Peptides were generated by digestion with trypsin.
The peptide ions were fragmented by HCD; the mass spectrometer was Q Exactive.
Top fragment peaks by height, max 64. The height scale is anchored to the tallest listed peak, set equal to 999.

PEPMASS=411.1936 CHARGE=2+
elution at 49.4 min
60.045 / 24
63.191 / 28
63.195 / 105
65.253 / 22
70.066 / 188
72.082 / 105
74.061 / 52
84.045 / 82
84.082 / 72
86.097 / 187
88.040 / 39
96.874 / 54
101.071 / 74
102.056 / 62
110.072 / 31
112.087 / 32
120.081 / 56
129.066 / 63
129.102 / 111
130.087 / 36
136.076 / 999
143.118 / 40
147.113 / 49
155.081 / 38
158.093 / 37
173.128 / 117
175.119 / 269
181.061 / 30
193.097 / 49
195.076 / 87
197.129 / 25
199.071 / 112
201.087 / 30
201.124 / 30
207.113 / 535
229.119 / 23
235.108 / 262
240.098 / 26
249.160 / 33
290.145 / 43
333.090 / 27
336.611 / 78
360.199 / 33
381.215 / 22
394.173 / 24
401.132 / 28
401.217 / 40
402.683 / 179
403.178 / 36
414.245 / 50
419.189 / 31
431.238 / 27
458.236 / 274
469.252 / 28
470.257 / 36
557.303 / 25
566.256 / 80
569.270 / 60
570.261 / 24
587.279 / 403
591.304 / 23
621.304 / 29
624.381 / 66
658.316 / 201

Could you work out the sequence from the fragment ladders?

Converting the precursor at m/z 411.1936 (2+) to neutral mass gives 820.373 Da.

y series read C-terminus first; origin at water plus a proton (19.018):
y1 175.119: +156.101 = R
y3 401.217: +226.098 = a gap (could be E + P, in either order)
y4 458.236: +57.019 = G
y5 587.279: +129.043 = E
y6 658.316: +71.037 = A
The last y ion falls 163.06 short of MH+, which corresponds to Y

That gives YAEG<gap 226.098>R; these steps do not settle the rest.

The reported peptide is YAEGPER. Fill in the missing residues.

Gap 226.098 -> PE (226.095)
Calculated mass 820.372 Da; observed 820.373 Da.

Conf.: 99%
Labelled peaks: 136.076 imm(Y), 207.113 a2, 587.279 y5, 458.236 y4, 175.119 y1, 235.108 b2, 658.316 y6, 70.066 imm(P), 402.683 prec-NH3 2+, 84.045 imm(E-H2O), 102.056 imm(E), 569.270 y5-H2O, 401.217 y3, 155.081 int GP, 158.093 y1-NH3, 112.087 imm(R-NH3), 201.087 int AE